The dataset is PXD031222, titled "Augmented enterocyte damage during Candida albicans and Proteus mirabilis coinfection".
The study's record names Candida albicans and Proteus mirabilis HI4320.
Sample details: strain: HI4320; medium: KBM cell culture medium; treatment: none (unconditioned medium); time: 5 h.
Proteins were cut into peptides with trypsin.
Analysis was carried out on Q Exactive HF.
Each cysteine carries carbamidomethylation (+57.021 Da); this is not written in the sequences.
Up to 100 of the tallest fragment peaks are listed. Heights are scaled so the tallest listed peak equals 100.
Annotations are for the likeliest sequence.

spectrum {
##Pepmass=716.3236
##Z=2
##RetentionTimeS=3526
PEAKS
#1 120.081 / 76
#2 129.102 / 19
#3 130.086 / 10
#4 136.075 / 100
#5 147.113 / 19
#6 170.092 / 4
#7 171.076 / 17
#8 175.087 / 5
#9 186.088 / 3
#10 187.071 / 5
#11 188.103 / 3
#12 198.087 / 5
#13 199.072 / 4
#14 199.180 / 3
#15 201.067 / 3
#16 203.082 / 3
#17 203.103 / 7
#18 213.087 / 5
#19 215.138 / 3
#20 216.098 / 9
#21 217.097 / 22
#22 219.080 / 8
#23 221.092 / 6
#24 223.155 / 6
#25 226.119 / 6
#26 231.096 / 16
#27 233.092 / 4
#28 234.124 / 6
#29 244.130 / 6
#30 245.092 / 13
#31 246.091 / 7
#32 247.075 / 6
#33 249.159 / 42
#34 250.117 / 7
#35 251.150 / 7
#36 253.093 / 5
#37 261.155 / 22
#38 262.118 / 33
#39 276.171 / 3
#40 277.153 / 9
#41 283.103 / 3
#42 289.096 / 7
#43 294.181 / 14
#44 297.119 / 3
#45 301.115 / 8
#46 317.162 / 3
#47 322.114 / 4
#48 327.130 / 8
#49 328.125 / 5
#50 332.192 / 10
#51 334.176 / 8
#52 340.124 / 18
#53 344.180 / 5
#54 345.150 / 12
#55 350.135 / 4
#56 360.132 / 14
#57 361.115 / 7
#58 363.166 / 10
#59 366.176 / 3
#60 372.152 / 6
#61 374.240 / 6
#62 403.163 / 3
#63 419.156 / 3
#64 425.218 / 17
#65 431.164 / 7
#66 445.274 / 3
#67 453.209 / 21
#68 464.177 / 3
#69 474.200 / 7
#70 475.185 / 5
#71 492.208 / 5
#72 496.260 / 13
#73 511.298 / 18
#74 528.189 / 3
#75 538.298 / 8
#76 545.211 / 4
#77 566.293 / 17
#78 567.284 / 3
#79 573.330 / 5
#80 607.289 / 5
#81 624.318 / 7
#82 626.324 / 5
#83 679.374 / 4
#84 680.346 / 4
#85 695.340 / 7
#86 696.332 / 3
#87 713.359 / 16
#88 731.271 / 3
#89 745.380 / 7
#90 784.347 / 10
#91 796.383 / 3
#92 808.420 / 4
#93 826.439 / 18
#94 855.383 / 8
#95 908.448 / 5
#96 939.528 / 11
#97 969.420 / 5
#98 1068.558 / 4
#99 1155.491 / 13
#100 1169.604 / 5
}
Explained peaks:
147.113 y1 +K
294.181 y2 +F
425.218 y3 +M
496.260 y4 +A
624.318 y5 +Q
784.347 y6 +C
855.383 y7 +A
969.420 y8 +N
1155.491 y10 +GE
277.153 b2 +IY
334.176 b3 +G
129.102 y1-H2O
130.086 y1-NH3
276.171 y2-H2O
607.289 y5-NH3
249.159 a2
283.103 internal GEN-H2O
301.115 internal GEN
350.135 internal YGE
360.132 internal ACQ
372.152 internal GENA
464.177 internal YGEN
120.081 imm(F)
136.075 imm(Y)
Proposed peptide: IYGENACQAMFK, 0.99
Monoisotopic mass: 1430.6323 Da | Mass error: +0.3 ppm | Intensity explained: 42% | Backbone bonds with an ion: 10 of 11 | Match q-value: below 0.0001 | Organism: Proteus mirabilis | Order taken from the database: I1-Y2
Probable second peptide in the scan: FNTEIISDHINK/2 at m/z 715.87, with y2 261.155, b2 262.118, b3 363.166, y3 374.240, b4 492.208, y4 511.298, y5 626.324, y6 713.359, y7 826.439, y8 939.528